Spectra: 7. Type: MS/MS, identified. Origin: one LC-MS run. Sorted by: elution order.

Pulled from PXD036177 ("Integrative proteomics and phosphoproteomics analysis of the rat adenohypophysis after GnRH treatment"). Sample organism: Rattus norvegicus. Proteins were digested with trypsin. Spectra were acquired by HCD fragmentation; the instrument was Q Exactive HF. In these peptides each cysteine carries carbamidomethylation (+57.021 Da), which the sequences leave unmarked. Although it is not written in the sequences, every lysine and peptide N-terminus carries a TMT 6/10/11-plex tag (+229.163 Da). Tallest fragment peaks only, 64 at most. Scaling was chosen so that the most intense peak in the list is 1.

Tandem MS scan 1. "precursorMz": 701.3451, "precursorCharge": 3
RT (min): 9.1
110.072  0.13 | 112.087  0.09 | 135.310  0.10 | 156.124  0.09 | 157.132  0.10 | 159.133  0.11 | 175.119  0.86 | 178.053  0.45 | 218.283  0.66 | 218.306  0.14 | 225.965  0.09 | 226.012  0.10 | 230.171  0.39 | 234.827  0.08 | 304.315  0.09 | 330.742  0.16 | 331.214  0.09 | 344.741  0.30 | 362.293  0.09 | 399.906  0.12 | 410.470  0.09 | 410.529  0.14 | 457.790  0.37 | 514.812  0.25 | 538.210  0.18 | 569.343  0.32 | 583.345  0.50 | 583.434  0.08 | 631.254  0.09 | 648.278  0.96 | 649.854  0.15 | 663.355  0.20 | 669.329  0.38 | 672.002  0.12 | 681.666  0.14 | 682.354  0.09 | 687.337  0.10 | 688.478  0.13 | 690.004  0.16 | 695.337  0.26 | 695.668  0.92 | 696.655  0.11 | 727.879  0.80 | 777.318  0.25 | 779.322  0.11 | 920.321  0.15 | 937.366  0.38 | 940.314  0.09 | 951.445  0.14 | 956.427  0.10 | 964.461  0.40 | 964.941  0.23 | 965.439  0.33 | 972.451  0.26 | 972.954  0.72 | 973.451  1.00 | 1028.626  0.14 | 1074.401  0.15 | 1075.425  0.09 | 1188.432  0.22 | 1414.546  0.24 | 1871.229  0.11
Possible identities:
* TKPENHCEPCSER - 0.99
Modifications: only the fixed ones | Share of listed intensity explained: 52%
Labelled peaks: 175.12 [y1 +R]; 648.28 [y5]; 777.32 [y6 +E]; 937.37 [y7 +C]; 1074.40 [y8 +H]; 1188.43 [y9 +N]; 1414.55 [y11 +PE]; 331.21 [b1 +T]; 688.48 [b2 +K]; 344.74 [b2^2]; 457.79 [b4^2 +PE]; 1028.63 [b5 +N]; 514.81 [b5^2]; 583.35 [b6^2 +H]; 663.36 [b7^2 +C]; 727.88 [b8^2 +E]; 964.46 [b12^2]; 631.25 [y5-17]; 920.32 [y7-17]; 695.34 [precursor-18^3]; 695.67 [precursor-17^3]; 110.07 [imm(H)]; 112.09 [imm(R-17)]; 230.17 [cleaved tag]

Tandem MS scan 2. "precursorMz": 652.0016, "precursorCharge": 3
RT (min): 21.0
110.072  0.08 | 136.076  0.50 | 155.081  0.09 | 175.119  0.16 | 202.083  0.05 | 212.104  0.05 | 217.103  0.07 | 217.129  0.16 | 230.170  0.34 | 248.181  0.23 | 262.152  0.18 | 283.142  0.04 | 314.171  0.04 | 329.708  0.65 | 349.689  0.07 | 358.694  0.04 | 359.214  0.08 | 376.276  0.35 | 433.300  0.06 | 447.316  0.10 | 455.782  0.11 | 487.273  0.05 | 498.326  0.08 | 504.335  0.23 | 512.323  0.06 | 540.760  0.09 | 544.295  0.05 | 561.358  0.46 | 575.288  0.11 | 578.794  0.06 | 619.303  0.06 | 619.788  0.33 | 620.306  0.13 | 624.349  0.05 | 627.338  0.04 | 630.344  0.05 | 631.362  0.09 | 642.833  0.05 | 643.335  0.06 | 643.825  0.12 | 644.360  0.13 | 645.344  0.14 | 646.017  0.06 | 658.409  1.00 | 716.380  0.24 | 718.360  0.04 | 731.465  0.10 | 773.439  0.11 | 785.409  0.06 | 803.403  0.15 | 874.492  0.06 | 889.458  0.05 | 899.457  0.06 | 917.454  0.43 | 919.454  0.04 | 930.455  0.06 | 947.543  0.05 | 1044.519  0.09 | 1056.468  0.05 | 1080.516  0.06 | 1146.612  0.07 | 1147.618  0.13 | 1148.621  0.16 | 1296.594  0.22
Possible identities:
* EQGTASNYTDPGGAK - 0.99
Modifications: only the fixed ones | Share of listed intensity explained: 61% | Species: Rattus norvegicus
Labelled peaks: 376.28 [y1 +K]; 447.32 [y2 +A]; 504.34 [y3 +G]; 561.36 [y4 +G]; 658.41 [y5 +P]; 329.71 [y5^2]; 773.44 [y6 +D]; 874.49 [y7 +T]; 359.21 [b1 +E]; 487.27 [b2 +Q]; 544.30 [b3 +G]; 645.34 [b4 +T]; 716.38 [b5 +A]; 803.40 [b6 +S]; 917.45 [b7 +N]; 1080.52 [b8 +Y]; 1296.59 [b10 +TD]; 627.34 [b4-18]; 785.41 [b6-18]; 889.46 [a7]; 155.08 [internal-PG]; 202.08 [internal-SN]; 212.10 [internal-PGG]; 283.14 [internal-PGGA]; 136.08 [imm(Y)]; 230.17 [cleaved tag]

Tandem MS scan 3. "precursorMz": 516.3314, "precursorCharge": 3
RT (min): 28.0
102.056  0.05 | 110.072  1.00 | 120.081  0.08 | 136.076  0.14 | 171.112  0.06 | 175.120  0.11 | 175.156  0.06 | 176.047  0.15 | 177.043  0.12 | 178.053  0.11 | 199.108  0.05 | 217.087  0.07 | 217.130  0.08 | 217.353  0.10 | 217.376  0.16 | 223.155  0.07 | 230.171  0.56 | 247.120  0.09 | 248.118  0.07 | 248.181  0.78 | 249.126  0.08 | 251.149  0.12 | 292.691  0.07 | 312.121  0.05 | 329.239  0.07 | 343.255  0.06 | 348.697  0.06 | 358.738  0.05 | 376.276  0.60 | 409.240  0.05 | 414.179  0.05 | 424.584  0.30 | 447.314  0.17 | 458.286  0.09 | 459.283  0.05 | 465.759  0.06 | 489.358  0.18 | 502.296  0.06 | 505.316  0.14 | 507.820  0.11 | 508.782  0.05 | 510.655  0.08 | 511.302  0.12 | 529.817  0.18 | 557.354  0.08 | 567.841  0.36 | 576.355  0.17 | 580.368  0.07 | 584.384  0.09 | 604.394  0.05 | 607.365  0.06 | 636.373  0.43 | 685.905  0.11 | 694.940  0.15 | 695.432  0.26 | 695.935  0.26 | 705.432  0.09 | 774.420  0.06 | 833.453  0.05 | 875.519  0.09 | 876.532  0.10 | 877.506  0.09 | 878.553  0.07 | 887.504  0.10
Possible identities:
* KENLDLK - 0.90
Modifications: only the fixed ones | Share of listed intensity explained: 19% | Species: Rattus norvegicus
Labelled peaks: 376.28 [y1 +K]; 489.36 [y2 +L]; 604.39 [y3 +D]; 358.74 [b2^2 +KE]; 529.82 [b5^2 +NLD]; 510.66 [precursor-17^3]; 102.06 [imm(E)]; 230.17 [cleaved tag]

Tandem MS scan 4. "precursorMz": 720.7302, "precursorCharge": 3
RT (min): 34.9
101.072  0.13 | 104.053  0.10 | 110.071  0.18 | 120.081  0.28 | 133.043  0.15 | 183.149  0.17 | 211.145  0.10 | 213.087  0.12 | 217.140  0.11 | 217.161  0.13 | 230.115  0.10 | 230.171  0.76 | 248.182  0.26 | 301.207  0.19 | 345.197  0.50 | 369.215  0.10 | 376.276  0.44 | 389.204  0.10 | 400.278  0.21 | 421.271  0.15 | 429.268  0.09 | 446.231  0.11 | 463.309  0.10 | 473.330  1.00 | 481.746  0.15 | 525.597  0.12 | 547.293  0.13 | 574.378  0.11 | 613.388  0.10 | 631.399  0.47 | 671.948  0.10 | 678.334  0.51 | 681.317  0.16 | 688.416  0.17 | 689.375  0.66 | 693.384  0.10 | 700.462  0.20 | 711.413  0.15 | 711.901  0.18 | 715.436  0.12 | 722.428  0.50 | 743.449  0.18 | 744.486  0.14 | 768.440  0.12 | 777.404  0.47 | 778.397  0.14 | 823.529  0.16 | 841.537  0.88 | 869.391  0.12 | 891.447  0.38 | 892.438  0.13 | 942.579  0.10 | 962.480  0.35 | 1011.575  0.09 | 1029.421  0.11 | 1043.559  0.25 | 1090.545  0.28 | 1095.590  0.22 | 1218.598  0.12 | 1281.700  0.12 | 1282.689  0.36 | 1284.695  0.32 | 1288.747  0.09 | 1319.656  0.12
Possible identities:
* SETMVNAQQTPLGTPK - 0.99
Modifications: only the fixed ones | Share of listed intensity explained: 50% | Species: Rattus norvegicus
Labelled peaks: 376.28 [y1 +K]; 473.33 [y2 +P]; 574.38 [y3 +T]; 631.40 [y4 +G]; 744.49 [y5 +L]; 841.54 [y6 +P]; 421.27 [y6^2]; 942.58 [y7 +T]; 547.29 [b3 +SET]; 678.33 [b4 +M]; 777.40 [b5 +V]; 891.45 [b6 +N]; 962.48 [b7 +A]; 1090.55 [b8 +Q]; 1218.60 [b9 +Q]; 1319.66 [b10 +T]; 613.39 [y4-18]; 823.53 [y6-18]; 183.15 [internal-PL-28]; 211.15 [internal-PL]; 230.12 [internal-QT]; 369.22 [internal-TPLG]; 101.07 [imm(Q)]; 104.05 [imm(M)]; 230.17 [cleaved tag]

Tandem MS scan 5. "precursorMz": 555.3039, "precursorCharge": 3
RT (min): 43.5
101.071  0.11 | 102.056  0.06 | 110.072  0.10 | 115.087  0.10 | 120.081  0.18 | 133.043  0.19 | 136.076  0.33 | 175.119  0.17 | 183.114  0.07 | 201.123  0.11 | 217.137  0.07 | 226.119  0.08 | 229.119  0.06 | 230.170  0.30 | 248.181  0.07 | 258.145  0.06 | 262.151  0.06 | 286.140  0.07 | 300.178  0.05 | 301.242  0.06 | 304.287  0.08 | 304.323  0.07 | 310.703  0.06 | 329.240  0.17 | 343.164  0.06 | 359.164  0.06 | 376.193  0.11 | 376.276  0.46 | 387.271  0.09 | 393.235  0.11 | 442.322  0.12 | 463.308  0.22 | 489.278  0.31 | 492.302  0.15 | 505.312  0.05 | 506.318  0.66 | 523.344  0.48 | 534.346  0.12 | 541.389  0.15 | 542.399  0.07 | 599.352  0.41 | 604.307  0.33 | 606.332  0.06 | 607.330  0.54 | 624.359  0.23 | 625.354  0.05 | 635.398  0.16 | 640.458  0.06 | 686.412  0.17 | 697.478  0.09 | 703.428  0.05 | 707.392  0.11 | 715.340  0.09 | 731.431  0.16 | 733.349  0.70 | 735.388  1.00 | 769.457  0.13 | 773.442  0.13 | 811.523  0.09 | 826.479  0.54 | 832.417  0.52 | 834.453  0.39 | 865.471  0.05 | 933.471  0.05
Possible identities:
* YLPQCSYFK - 0.99
Modifications: only the fixed ones | Share of listed intensity explained: 28%
Labelled peaks: 376.28 [y1 +K]; 523.34 [y2 +F]; 686.41 [y3 +Y]; 773.44 [y4 +S]; 933.47 [y5 +C]; 393.24 [b1 +Y]; 506.32 [b2 +L]; 731.43 [b4 +PQ]; 101.07 [imm(Q)]; 120.08 [imm(F)]; 133.04 [imm(C(cam))]; 136.08 [imm(Y)]; 230.17 [cleaved tag]
Probable second peptide in the scan: VIVVGNPANTNCLTASK/4 at m/z 554.82, with 442.32 [b2]; 463.31 [y2]; 534.35 [y3]; 541.39 [b3]; 635.40 [y4]; 640.46 [b4]; 697.48 [b5]; 811.52 [b6]

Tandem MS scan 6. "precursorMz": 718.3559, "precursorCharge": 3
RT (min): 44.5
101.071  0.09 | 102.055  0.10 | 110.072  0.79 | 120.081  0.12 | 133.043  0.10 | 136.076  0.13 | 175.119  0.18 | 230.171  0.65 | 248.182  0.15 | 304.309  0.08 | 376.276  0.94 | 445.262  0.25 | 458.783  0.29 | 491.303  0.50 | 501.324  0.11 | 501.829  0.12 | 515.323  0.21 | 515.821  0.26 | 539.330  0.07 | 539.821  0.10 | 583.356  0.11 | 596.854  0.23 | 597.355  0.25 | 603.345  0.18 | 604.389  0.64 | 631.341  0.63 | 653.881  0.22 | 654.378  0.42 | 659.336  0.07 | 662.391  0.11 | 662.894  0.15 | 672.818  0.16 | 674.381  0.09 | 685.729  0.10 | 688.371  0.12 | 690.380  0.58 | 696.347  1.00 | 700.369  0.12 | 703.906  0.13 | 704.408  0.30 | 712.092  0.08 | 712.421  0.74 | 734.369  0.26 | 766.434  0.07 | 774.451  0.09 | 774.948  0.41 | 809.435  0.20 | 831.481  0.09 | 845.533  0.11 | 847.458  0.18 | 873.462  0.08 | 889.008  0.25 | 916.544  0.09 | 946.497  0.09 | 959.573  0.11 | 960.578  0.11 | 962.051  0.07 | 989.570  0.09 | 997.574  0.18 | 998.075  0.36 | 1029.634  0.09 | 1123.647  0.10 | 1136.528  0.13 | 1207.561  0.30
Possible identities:
* NNFEICEAHIPFYNR - 0.99
Modifications: only the fixed ones | Share of listed intensity explained: 29% | Species: Rattus norvegicus
Labelled peaks: 175.12 [y1 +R]; 696.35 [y5]; 809.44 [y6 +I]; 946.50 [y7 +H]; 734.37 [b4]; 847.46 [b5 +I]; 1136.53 [b7 +CE]; 1207.56 [b8 +A]; 672.82 [b9^2 +H]; 102.06 [imm(E)]; 110.07 [imm(H)]; 120.08 [imm(F)]; 133.04 [imm(C(cam))]; 136.08 [imm(Y)]; 230.17 [cleaved tag]

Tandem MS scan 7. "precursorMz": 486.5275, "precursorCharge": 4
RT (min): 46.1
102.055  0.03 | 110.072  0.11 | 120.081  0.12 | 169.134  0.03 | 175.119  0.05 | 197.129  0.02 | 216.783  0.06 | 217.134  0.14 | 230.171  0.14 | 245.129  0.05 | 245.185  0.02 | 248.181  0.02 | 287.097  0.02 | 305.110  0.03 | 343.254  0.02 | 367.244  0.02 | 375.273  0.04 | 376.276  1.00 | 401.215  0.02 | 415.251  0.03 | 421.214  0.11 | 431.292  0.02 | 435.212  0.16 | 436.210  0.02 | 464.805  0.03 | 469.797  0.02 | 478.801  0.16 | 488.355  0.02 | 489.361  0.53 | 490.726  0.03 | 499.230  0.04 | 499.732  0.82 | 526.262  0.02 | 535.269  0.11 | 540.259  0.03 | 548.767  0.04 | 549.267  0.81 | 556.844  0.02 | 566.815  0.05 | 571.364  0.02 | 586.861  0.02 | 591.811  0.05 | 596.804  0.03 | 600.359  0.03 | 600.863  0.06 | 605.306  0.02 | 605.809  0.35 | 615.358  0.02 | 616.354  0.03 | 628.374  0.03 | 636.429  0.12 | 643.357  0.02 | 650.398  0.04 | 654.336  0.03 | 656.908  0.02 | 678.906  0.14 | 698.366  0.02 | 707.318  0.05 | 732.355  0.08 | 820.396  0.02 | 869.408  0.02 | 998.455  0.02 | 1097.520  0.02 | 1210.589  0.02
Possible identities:
* LCNDHEVLPFIK - 0.99
Modifications: only the fixed ones | Share of listed intensity explained: 75%
Labelled peaks: 376.28 [y1 +K]; 489.36 [y2 +I]; 245.19 [y2^2]; 636.43 [y3 +F]; 367.24 [y4^2 +P]; 343.25 [b1 +L]; 732.36 [b4 +CND]; 869.41 [b5 +H]; 435.21 [b5^2]; 998.46 [b6 +E]; 499.73 [b6^2]; 1097.52 [b7 +V]; 549.27 [b7^2]; 605.81 [b8^2 +L]; 654.34 [b9^2 +P]; 464.81 [y6-17^2]; 490.73 [b6-18^2]; 540.26 [b7-18^2]; 596.80 [b8-18^2]; 217.13 [internal-PF-28]; 245.13 [internal-PF]; 102.06 [imm(E)]; 110.07 [imm(H)]; 120.08 [imm(F)]; 230.17 [cleaved tag]